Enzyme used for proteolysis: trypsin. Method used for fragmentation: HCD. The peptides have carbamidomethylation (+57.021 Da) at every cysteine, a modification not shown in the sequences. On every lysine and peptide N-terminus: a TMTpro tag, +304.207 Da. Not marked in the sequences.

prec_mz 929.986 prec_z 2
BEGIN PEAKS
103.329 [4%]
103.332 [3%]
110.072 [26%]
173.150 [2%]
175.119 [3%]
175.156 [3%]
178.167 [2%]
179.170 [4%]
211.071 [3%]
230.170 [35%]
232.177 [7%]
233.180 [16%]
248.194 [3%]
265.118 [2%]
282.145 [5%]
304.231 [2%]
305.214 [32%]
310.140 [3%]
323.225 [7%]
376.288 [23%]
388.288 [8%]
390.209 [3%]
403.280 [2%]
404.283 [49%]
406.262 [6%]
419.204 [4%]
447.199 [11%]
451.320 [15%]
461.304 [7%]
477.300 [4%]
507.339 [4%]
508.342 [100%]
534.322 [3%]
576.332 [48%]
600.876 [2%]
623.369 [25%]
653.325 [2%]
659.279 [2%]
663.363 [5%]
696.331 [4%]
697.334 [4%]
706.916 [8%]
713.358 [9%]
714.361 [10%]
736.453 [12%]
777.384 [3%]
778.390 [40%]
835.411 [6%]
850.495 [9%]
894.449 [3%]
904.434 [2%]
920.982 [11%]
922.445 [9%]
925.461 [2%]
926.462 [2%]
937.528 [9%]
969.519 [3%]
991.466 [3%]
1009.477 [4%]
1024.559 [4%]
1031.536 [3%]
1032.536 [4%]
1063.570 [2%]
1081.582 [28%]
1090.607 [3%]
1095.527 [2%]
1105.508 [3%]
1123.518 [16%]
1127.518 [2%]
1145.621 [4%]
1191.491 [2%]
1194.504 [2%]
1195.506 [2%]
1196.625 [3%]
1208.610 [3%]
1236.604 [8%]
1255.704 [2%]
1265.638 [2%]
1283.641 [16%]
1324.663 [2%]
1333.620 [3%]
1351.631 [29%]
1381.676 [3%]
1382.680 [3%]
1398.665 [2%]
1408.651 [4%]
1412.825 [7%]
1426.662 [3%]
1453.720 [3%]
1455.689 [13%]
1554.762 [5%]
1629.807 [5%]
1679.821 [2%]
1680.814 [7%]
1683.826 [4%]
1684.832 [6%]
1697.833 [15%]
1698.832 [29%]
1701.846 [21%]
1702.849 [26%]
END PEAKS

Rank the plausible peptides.
1. VGDSDGSSNLDGK, probability 99%

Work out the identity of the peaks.
451.320 y1, 508.342 y2, 623.369 y3, 736.453 y4, 850.495 y5, 937.528 y6, 1024.559 y7, 1081.582 y8, 1283.641 y10, 1398.665 y11, 1455.689 y12, 404.283 b1, 461.304 b2, 576.332 b3, 663.363 b4, 778.390 b5, 835.411 b6, 922.445 b7, 1009.477 b8, 1123.518 b9, 1236.604 b10, 1351.631 b11, 1408.651 b12, 1063.570 y8-H2O, 1265.638 y10-H2O, 904.434 b7-H2O, 991.466 b8-H2O, 1105.508 b9-H2O, 1333.620 b11-H2O, 376.288 a1, 894.449 a7, 1095.527 a9, 1208.610 a10, 920.982 p-H2O++, 305.214 cleaved tag

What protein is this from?
G patch domain-containing protein 8 (GPATCH8, Q9UKJ3, Homo sapiens), residues 346 to 358.

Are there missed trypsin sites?
None.

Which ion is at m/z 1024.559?
The ion y7 gives the peak at m/z 1024.559; it corresponds to the last 7 residues (SSNLDGK), charge 1+.